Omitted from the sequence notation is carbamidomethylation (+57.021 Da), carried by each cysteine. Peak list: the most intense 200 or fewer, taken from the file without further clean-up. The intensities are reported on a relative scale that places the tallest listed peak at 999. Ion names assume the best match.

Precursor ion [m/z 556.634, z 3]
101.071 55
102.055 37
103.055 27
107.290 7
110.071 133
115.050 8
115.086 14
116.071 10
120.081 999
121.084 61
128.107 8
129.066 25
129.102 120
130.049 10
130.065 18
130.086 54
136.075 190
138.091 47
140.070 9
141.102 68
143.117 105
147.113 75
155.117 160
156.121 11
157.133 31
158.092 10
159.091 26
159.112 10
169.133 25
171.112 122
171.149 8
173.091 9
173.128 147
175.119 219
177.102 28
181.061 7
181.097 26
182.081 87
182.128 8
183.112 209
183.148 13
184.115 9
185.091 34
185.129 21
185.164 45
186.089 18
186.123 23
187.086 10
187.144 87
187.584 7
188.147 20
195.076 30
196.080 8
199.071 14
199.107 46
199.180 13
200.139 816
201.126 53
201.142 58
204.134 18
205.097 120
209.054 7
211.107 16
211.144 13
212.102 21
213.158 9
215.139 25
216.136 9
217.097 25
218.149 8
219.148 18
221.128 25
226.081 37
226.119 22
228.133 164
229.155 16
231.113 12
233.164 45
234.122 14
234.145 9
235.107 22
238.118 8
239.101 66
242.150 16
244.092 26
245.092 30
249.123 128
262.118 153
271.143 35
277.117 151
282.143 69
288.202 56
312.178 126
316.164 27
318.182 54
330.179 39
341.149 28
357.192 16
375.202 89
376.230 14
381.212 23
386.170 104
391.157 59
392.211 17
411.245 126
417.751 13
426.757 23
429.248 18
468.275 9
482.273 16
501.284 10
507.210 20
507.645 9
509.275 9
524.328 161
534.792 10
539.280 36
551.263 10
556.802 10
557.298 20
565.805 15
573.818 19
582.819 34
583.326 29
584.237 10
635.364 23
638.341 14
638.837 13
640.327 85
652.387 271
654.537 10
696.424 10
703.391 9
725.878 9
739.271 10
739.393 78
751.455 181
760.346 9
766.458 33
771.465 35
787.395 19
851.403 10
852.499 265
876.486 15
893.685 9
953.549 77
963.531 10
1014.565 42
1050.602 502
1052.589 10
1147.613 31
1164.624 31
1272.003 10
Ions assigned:
- immonium Q, 101.071
- immonium E, 102.055
- immonium H, 110.071
- immonium F, 120.081
- immonium F 13C, 121.084
- y1-NH3+, 158.092
- PT-CO internal, 171.112
- y1+, 175.119
- PT-H2O internal, 181.097
- LV-CO internal, 185.164
- PT internal, 199.107
- a2+, 200.139
- a2+ 13C, 201.142
- b2-NH3+, 211.107
- NP internal, 212.102
- LV internal, 213.158
- EN-H2O internal, 226.081
- b2+, 228.133
- QL internal, 242.150
- EN internal, 244.092
- FE-CO internal, 249.123
- FE internal, 277.117
- y2+, 312.178
- y5-NH3++, 318.182
- b3-H2O+, 357.192
- b3+, 375.202
- y6++, 376.230
- FEN internal, 391.157
- y3+, 411.245
- y7-H2O++, 417.751
- y7++, 426.757
- y8-H2O++, 468.275
- y4+, 524.328
- y10-H2O++, 573.818
- y5-NH3+, 635.364
- y11-H2O++, 638.341
- y11-H2O++ 13C, 638.837
- y5+, 652.387
- y6+, 751.455
- y7+, 852.499
- y8+, 953.549
- y9+, 1050.602
- y10-NH3+, 1147.613
Putative peptide: NLFENPTTVQLVHR (confidence 99%)
Molecular formula: C74H118N22O22
Monoisotopic mass: 1666.8791 Da
Share of listed intensity explained: 59%
Bond coverage: 11 of 13
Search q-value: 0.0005
From protein: Cox15 protein (DASC09_049020, A0AAV5QSL7)
Residues: 378-391
Residues whose order the peaks leave open: N1-L2, E4-N5

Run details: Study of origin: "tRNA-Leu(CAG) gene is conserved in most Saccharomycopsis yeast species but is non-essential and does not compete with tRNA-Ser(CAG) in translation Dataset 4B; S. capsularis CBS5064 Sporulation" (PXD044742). Organism(s): Saccharomycopsis capsularis. Sample conditions: strain: CBS 5064; material: cells; treatment: sporulation conditions; medium: YM agar; time: 24 days at 25 °C. Protein cleavage by trypsin. Instrument: Q Exactive. Fragment peaks have been charge-reduced to 1+ wherever their charge could be determined.